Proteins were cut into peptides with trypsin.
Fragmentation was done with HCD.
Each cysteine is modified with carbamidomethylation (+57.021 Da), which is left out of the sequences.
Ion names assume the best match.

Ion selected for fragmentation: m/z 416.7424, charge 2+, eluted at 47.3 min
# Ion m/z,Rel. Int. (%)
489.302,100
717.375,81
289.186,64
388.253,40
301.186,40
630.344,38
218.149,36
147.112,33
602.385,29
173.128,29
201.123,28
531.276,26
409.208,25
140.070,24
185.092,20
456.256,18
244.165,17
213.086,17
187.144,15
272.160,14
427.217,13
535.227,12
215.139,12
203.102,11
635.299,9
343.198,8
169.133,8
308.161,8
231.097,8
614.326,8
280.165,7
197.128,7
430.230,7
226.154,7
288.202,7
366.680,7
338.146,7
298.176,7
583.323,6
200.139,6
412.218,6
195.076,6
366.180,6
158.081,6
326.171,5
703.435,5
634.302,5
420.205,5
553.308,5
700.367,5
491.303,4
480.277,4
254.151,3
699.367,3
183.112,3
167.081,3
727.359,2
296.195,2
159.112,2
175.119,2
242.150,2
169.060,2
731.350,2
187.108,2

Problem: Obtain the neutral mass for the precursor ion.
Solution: 831.470 Da, the result of (m/z minus 1.00728) times 2.

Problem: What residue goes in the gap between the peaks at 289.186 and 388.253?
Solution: The difference is 99.067, which corresponds to valine (V), residue mass 99.068.

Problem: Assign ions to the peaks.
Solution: y1 +K (147.112), y2 +A (218.149), y3 +A (289.186), y4 +V (388.253), y5 +T (489.302), y6 +I (602.385), y7 +T (703.435), b2 +ET (231.097), y2-H2O (200.139), y2-NH3 (201.123), y3-NH3 (272.160), b2-H2O (213.086), b3-H2O (326.171), b4-H2O (427.217), a2 (203.102), internal TI-CO (187.144), internal TI-H2O (197.128), internal TI (215.139), internal VAA (242.150), internal TVAA (343.198)

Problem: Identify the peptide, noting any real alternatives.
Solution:
1. ETITVAAK	99%
Looks chimeric with: ISVTEGPK (2+, m/z 415.73): y2 (244.165), y3 (301.186), y4 (430.230), y5 (531.276), y6 (630.344), y7 (717.375)